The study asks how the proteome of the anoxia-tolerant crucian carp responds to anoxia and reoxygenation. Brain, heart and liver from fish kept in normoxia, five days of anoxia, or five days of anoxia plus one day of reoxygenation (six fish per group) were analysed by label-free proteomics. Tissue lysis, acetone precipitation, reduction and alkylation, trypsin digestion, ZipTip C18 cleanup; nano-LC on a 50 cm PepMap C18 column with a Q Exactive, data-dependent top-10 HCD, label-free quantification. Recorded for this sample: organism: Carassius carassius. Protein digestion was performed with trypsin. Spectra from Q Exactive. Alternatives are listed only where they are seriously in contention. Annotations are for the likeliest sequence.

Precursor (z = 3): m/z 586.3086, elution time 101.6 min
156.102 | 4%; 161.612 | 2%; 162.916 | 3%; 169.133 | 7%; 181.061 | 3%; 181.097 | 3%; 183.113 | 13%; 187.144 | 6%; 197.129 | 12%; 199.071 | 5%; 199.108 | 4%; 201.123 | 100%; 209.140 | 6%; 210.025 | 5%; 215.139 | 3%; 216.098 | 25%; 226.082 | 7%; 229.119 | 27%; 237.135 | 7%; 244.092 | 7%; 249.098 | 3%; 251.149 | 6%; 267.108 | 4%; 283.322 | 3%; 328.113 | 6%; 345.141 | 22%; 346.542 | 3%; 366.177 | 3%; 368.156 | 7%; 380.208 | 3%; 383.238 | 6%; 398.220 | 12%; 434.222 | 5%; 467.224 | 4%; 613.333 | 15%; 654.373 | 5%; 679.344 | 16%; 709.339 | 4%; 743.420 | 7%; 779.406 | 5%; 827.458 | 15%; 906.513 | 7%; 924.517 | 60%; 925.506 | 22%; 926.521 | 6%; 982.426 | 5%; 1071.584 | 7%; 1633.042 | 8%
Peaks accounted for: 383.24 y3, 613.33 y5, 827.46 y7, 924.52 y8, 1071.58 y9, 229.12 b2, 906.51 y8-H2O, 201.12 a2, 181.10 int(PT-H2O), 187.14 int(LT-CO), 197.13 int(LT-H2O), 199.11 int(PT), 209.14 int(HV-CO), 215.14 int(LT), 216.10 int(TN), 226.08 int(NE-H2O), 237.14 int(HV), 244.09 int(NE), 249.10 int(EH-H2O), 267.11 int(EH), 345.14 int(TNE), 366.18 int(EHV), 368.16 int(TEH), 467.22 int(TEHV), 679.34 int(PTLTEH)
Candidate: DLLTNEFPTLTEHVK
Posterior probability: 90%
Mods: none
Mass error: -0.2 ppm
Matched intensity: 73%
Cleavages seen: 6 of 14
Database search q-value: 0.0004
Neutral mass: 1755.904 Da
Order not fixed by the main ion series: D1-L2, L3-E6, T9-L10, T11-E12, H13-K15